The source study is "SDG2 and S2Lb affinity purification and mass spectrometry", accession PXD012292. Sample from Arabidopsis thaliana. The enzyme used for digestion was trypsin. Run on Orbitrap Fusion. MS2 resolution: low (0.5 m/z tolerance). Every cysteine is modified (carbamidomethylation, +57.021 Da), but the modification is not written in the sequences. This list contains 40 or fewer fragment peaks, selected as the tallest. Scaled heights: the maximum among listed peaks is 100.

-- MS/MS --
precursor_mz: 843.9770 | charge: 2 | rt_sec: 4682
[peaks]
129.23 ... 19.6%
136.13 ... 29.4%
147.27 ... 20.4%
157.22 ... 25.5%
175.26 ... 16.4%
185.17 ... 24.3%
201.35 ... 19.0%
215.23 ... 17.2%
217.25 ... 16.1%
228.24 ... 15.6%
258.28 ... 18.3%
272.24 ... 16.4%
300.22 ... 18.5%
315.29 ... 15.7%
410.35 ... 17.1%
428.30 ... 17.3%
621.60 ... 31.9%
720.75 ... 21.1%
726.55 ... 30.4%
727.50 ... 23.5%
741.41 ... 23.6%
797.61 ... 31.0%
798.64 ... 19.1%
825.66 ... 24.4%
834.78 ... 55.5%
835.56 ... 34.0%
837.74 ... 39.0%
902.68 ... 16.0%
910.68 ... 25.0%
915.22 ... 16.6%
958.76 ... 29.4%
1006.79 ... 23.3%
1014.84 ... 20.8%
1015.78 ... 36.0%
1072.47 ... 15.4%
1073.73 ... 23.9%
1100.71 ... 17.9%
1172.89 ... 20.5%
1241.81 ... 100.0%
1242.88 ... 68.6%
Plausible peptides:
  STVGTPAYIAPEVLLR (confidence 0.90)
Modifications: none
Monoisotopic mass: 1685.9352 Da
Error: +2.5 ppm
Share of listed intensity explained: 45%
Bonds covered: 6 of 15
Measured neutral mass: 1685.939 Da
Residues the ladder does not order: S1-T5, P6-A7, P11-L15
Ion assignments: 136.13 imm Y | 157.22 y1-H2O | 175.26 y1 | 428.30 b5-H2O | 621.60 y11^2+ | 726.55 y6 | 797.61 y7 | 798.64 y7 13C | 834.78 parent-H2O^2+ | 910.68 y8 | 1073.73 y9 | 1241.81 y11 | 1242.88 y11 13C